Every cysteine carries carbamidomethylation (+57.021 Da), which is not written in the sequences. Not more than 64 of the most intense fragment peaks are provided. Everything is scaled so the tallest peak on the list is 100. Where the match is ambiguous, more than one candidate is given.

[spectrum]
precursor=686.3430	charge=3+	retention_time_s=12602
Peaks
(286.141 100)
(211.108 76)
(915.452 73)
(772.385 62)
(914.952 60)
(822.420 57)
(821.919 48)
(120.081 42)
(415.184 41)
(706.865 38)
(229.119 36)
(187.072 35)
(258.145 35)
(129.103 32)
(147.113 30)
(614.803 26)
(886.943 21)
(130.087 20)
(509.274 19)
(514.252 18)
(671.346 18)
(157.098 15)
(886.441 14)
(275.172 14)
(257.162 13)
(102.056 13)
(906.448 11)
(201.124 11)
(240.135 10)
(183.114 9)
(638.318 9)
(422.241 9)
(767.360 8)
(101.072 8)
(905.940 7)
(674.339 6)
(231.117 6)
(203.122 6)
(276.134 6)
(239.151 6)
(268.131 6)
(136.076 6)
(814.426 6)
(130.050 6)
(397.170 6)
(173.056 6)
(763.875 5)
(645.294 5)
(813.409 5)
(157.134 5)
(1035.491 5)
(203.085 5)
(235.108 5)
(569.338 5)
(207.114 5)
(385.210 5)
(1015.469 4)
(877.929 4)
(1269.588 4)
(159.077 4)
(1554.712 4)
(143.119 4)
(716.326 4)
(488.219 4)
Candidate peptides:
1) (+42.01)-SVGEVMAIGRTFEESFQK (secure)
Modified residues: acetylation on the N-terminus | Matched intensity: 91% | Species: Homo sapiens
Annotation: b3 286.141; b2-H2O 211.108; y16++ isotope 915.452; y13++ 772.385; y16++ 914.952; y14++ isotope 822.420; y14++ 821.919; F immonium 120.081; b4 415.184; y12++ 706.865; b2 229.119; internal-GE 187.072; a3 258.145; y1-H2O 129.103; y1 147.113; y10++ 614.803; y1-NH3 130.087; y4 509.274; b5 514.252; y11++ 671.346; internal-VG 157.098; b9 886.441; y2 275.172; y2-H2O 257.162; a1 102.056; y16-H2O++ isotope 906.448; a2 201.124; y5 638.318; y3 422.241; y6 767.360; Q immonium 101.072; y16-H2O++ 905.940; internal-VM 231.117; internal-VM-CO 203.122; internal-FQ 276.134; b3-H2O 268.131; b1 130.050; b4-H2O 397.170; y13-NH3++ 763.875; b6 645.294; y14-NH3++ 813.409; internal-MA 203.085; internal-SF 235.108; internal-SF-CO 207.114; internal-VGEV 385.210; y8 1015.469; y15-NH3++ 877.929; internal-GE-CO 159.077; b7 716.326

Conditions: The sample was obtained from Homo sapiens. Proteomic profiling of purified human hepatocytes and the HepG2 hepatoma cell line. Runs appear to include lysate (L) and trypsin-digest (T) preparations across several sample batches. Conditions of this sample: method: Q Exactive, LC-MS/MS. Peptides were generated by digestion with trypsin. The experiment used HCD for fragmentation.